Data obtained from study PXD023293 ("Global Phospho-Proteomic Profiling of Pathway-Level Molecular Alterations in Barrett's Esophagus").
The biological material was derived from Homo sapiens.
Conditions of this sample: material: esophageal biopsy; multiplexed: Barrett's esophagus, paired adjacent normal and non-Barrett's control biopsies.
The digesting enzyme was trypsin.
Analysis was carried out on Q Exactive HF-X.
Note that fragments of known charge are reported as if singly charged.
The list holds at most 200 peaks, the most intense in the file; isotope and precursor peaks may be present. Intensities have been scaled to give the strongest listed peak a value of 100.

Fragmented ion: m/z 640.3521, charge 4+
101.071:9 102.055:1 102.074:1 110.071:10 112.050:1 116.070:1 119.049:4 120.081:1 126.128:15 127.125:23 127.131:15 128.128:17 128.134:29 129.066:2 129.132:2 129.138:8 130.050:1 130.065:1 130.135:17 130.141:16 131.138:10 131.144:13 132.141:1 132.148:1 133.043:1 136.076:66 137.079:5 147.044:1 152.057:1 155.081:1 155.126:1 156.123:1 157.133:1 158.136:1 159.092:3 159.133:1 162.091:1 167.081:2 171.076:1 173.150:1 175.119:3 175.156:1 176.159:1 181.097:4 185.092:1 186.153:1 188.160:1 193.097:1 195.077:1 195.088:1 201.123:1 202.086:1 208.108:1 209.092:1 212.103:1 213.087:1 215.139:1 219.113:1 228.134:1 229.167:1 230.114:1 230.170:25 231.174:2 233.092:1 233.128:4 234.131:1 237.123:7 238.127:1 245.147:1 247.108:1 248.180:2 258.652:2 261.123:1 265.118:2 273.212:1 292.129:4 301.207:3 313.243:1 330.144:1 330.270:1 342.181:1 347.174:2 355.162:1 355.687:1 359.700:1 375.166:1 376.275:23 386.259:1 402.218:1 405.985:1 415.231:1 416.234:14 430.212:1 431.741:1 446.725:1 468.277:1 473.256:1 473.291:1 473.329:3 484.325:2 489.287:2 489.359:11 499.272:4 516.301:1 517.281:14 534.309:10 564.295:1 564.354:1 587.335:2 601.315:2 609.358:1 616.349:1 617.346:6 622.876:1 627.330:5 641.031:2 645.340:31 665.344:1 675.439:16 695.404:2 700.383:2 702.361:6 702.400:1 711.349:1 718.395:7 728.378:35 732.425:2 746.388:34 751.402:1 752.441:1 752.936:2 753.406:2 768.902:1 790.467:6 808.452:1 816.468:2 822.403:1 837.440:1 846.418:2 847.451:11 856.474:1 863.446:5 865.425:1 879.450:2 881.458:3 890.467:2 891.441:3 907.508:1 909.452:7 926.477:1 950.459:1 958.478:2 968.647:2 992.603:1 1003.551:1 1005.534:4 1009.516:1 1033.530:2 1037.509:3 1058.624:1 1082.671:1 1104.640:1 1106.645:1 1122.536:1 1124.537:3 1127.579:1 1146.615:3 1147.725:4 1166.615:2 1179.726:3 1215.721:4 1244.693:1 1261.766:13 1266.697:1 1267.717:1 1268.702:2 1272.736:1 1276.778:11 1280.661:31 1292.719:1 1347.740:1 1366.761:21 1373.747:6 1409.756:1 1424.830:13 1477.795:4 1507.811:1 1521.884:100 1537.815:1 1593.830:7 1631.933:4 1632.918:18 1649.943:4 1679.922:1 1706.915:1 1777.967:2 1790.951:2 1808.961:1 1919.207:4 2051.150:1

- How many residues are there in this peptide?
  Its length is 15 residues.

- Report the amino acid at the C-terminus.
  K, lysine.

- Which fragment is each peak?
  101.071  imm(Q)
102.074  imm(Q) 13C
126.128  reporter ion
127.125  reporter ion
127.131  reporter ion
128.128  reporter ion
128.134  reporter ion
129.132  reporter ion
129.138  reporter ion
130.135  reporter ion
130.141  reporter ion
131.138  reporter ion
131.144  reporter ion
132.141  reporter ion 13C
132.148  reporter ion 13C
136.076  imm(Y)
137.079  imm(Y) 13C
159.092  imm(W)
212.103  int. TQ-H2O
230.114  int. TQ
230.170  cleaved tag
231.174  cleaved tag 13C
233.128  int. PY-CO
234.131  int. PY-CO 13C
237.123  int. TY-CO
238.127  int. TY-CO 13C
247.108  int. TY-H2O
261.123  int. PY
265.118  int. TY
273.212  a1
292.129  int. YQ
301.207  b1
375.166  int. PYN
376.275  y1
416.234  b2
473.291  int. K(tmt)D
489.287  a3
489.359  y2
499.272  b3-H2O
517.281  b3
587.335  int. NK(tmt)D
617.346  a4
622.876  y6-NH3^2
627.330  b4-H2O
645.340  b4
675.439  y3
718.395  a5
728.378  b5-H2O
732.425  int. PYNK(tmt)
746.388  b5
752.441  y8-H2O^2
752.936  y8-NH3^2
753.406  y14^3
790.467  y4
816.468  y9-H2O^2
847.451  int. PYNK(tmt)D
881.458  a6
891.441  b6-H2O
909.452  b6
1009.516  a7
1033.530  int. PYNK(tmt)DW
1037.509  b7
1147.725  y5
1261.766  y6
1424.830  y7
1521.884  y8
1631.933  y9-H2O
1632.918  y9-NH3
1649.943  y9

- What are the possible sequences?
  (tmt)-ADTQTYQPYNK(tmt)DWIK(tmt) (prob. 99%)